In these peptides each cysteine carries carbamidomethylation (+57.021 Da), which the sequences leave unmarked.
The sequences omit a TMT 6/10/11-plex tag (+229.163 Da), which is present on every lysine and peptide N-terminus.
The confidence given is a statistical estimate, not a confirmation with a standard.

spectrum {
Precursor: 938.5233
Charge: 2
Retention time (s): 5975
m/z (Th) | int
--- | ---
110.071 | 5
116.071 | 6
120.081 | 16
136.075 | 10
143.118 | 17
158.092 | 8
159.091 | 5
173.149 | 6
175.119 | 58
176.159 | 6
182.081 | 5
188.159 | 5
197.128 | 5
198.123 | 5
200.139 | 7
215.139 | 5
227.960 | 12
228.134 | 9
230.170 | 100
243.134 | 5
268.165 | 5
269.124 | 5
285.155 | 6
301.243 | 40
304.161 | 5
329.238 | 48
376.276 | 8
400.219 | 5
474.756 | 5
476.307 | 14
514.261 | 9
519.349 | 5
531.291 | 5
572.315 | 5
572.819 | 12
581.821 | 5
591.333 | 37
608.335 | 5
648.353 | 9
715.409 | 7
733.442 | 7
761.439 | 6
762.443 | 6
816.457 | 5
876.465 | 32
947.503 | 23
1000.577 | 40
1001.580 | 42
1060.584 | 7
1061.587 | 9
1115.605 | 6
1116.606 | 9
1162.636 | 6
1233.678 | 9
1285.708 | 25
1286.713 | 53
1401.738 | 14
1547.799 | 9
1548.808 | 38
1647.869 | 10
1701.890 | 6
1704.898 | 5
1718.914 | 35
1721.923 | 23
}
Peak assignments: immonium F = 120.081 | y1-NH3 = 158.092 | y1 = 175.119 | int. LT-H2O = 197.128 | int. LN-CO = 200.139 | int. LT = 215.139 | int. LN = 228.134 | tag ion = 230.170 | int. LE = 243.134 | a1 = 301.243 | y2 = 304.161 | b1 = 329.238 | y3-NH3 = 400.219 | b2 = 476.307 | y4-NH3 = 514.261 | y4 = 531.291 | b3 = 591.333 | b4 = 648.353 | y6 = 715.409 | a5 = 733.442 | b5 = 761.439 | y7 = 816.457 | b6 = 876.465 | b7 = 947.503 | y9 = 1000.577 | y9 iso1 = 1001.580 | b8 = 1060.584 | b8 iso1 = 1061.587 | y10 = 1115.605 | y12 = 1285.708 | y14 = 1547.799
Proposed sequence: VFDGLDALTALNLER (prob. 99%)
Modifications: only the fixed ones
Formula: C81[13C]4H139N20[15N]O26
Monoisotopic mass: 1875.0305 Da
Precursor error: +0.8 ppm
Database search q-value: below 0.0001
Precursor neutral mass: 1875.032 Da
Stretches of unproven order: A10-L11, N12-L13

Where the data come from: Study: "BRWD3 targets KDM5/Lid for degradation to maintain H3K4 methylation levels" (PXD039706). Sample source (organism): Drosophila melanogaster. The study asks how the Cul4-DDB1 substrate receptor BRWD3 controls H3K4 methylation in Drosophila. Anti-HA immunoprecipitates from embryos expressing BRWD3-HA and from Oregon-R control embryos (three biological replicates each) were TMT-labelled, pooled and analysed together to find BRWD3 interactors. Recorded for this sample: material: embryos; time: 18-24 h after egg laying; extract: anti-HA immunoprecipitation; mixed conditions: BRWD3-HA IP and Oregon-R control IP, 3 replicates each. The protease used was trypsin. Fragment spectra were generated by HCD and measured on Orbitrap Fusion.